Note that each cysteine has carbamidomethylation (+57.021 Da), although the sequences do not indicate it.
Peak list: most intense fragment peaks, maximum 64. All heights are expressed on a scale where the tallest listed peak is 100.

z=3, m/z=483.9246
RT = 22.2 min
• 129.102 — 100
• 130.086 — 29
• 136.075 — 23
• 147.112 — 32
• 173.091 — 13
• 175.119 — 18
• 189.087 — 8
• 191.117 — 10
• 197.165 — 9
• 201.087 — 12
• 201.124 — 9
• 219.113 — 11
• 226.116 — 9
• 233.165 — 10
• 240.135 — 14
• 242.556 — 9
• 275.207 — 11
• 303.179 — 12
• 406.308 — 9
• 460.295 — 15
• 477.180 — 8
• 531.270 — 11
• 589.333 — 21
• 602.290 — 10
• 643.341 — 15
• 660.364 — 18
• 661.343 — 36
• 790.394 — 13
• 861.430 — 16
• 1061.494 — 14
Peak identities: 147.112: y1 +K, 275.207: y2 +K, 661.343: y5 +EEQ, 790.394: y6 +E, 861.430: y7 +A, 1061.494: y9 +AE, 460.295: b4, 589.333: b5 +E, 660.364: b6 +A, 129.102: y1-H2O, 130.086: y1-NH3, 643.341: b6-NH3, 173.091: AE-CO internal, 191.117: FA-CO internal, 201.087: AE internal, 219.113: FA internal
ID: KLFAEAEEEQKK
Confidence: secure, 99%
Theoretical neutral mass: 1448.7511 Da
Matched intensity: 70%
Backbone bonds with an ion: 7 of 11
Observed mass: 1448.752 Da
Order taken from the database: K1-F3, E8-Q10

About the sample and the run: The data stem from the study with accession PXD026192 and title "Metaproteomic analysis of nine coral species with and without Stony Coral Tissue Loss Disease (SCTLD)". Coral skeleton with tissue was lysed in 5% SDS by brushing and tip sonication, then reduced (DTT), alkylated (CAA) and trypsin-digested on micro S-traps; label-free bottom-up LC-MS/MS on an Orbitrap Fusion Lumos. Conditions of this sample: organism: Meandrina meandrites; material: coral nubbin (tissue with skeleton). Proteolysis was carried out with trypsin. Spectrometer: Orbitrap Fusion Lumos.